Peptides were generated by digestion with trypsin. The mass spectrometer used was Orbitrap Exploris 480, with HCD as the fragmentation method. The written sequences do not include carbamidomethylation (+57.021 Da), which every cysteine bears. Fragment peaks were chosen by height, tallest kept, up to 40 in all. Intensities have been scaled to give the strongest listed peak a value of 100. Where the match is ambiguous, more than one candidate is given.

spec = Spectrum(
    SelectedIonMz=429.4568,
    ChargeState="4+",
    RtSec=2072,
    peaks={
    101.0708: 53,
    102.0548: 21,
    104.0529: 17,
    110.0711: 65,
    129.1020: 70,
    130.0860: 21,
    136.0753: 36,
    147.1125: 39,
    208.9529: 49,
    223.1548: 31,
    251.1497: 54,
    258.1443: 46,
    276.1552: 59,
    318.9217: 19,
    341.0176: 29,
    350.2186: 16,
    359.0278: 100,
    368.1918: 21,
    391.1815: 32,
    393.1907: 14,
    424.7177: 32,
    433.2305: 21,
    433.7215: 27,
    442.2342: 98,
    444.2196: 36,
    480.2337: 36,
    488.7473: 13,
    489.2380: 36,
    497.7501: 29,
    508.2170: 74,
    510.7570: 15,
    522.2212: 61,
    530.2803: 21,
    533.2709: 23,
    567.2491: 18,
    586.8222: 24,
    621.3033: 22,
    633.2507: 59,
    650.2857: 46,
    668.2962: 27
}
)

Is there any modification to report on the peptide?
The answer is no.

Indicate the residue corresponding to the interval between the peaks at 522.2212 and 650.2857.
The interval measures 128.0645 and matches glutamine (Q), residue mass 128.0586.

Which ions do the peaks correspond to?
147.11 y1
276.16 y2
391.18 y3
522.22 y4
650.29 y5
251.15 b2
350.22 b3
433.72 b8++
497.75 b9++
533.27 b10++
129.10 y1-H2O
130.09 y1-NH3
258.14 y2-H2O
633.25 y5-NH3
424.72 b8-H2O++
488.75 b9-H2O++
489.24 b9-NH3++
223.15 a2
101.07 immonium Q
102.05 immonium E
104.05 immonium M
110.07 immonium H

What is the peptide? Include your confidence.
  HLVKEDGSQAQMDEK (prob. 99%)
Likely interfering peptide: AGHTEATIDM[Oxidation]AR, 3+, precursor 430.20. Ions: y3 393.19, y4 508.22, b6 567.25, y5 621.30, b7 668.30